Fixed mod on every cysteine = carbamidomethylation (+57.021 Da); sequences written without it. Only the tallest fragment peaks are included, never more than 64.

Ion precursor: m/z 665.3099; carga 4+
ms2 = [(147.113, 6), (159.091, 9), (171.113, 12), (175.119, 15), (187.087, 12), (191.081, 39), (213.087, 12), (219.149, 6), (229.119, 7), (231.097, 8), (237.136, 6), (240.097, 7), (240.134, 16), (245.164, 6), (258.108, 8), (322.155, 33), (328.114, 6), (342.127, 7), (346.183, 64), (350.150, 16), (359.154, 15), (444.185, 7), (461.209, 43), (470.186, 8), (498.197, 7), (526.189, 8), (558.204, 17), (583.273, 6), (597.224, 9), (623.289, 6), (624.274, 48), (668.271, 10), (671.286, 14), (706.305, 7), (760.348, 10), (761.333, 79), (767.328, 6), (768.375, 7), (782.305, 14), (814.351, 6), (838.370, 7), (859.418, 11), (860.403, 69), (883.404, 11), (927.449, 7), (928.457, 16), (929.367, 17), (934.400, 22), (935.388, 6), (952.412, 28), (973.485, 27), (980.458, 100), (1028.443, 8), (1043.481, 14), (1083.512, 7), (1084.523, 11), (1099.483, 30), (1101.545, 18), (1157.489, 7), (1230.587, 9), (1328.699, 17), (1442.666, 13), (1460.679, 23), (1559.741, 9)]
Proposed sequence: GIDSEGHAANFVETEQIVHYN[Deamidated]GNR (confidence 98%)
Modified residues: deamidation on N21 | Formula: C113H168N34O41 | Calculated mass: 2657.2106 Da | Error: -0.0 ppm | Explained intensity: 55% | Bonds covered: 15 of 23
Peak annotations: 171.113 [b2], 175.119 [y1], 213.087 [ET-H2O internal], 229.119 [ID internal], 231.097 [ET internal], 237.136 [VH internal], 240.097 [EQ-H2O internal], 258.108 [EQ internal], 346.183 [y3], 359.154 [TEQ internal], 444.185 [y4-NH3], 461.209 [y4], 624.274 [y5], 706.305 [b14-NH3^2], 761.333 [y6], 767.328 [b8], 838.370 [b9], 860.403 [y7], 934.400 [b10-H2O], 935.388 [b10-NH3], 952.412 [b10], 973.485 [y8], 1084.523 [y9-NH3], 1099.483 [b11], 1101.545 [y9], 1230.587 [y10], 1442.666 [y12-H2O], 1460.679 [y12], 1559.741 [y13]

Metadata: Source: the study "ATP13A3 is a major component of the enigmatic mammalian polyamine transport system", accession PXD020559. Organism of origin: Cricetulus griseus. Sample details: strain: CHO cells; material: cells; extract: membrane fraction. The digest was prepared with trypsin. The mass spectrometer was Q Exactive HF. The software merged each recognised isotope cluster into one peak at charge 1.